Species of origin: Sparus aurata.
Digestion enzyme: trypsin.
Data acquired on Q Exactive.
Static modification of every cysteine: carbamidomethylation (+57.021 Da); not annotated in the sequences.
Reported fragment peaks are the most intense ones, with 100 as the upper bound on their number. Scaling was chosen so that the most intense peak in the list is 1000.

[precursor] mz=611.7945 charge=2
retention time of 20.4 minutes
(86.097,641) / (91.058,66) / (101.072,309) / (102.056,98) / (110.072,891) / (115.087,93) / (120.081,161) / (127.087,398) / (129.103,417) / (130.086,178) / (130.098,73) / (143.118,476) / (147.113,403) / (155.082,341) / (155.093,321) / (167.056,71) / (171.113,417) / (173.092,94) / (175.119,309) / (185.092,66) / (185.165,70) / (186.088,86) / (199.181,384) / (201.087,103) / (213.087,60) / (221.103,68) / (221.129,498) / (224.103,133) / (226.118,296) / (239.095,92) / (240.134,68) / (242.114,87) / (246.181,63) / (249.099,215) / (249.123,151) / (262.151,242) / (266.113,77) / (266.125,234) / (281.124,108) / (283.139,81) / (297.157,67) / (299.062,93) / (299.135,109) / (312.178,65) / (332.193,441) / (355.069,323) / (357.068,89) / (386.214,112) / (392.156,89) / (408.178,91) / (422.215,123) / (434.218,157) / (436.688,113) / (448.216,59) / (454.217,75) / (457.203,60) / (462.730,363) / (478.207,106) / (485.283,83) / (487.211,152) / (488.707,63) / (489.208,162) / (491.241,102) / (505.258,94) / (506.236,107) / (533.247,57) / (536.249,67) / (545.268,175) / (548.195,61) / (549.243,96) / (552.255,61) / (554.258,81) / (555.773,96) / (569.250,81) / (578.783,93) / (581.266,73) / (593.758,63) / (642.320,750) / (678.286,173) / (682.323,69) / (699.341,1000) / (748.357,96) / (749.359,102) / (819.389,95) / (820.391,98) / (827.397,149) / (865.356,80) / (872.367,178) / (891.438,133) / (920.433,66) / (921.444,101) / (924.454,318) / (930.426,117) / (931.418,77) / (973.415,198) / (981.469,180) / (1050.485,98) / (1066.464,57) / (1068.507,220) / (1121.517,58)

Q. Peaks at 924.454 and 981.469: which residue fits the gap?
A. The peaks are 57.015 apart, matching glycine (G) with residue mass 57.021.

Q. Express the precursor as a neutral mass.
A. Neutral mass = 2 × (m/z − 1.00728) = 1221.574 Da.

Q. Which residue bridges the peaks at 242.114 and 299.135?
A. Spacing 57.021 -> glycine (G), residue mass 57.021.

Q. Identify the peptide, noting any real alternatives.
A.
* GPSGPQGPPGESR [99%]

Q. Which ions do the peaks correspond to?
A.
y1: 175.119
y2: 262.151
y4: 448.216
y5: 545.268
y6: 642.320
y7: 699.341
y8: 827.397
y9: 924.454
y9^2+: 462.730
y10: 981.469
y10^2+: 491.241
y11: 1068.507
b2: 155.082
b3: 242.114
b4: 299.135
b7: 581.266
y9-17^2+: 454.217
b3-18: 224.103
b4-18: 281.124
b6-18: 506.236
a2: 127.087
int(GPQ): 283.139
imm Q: 101.072
imm E: 102.056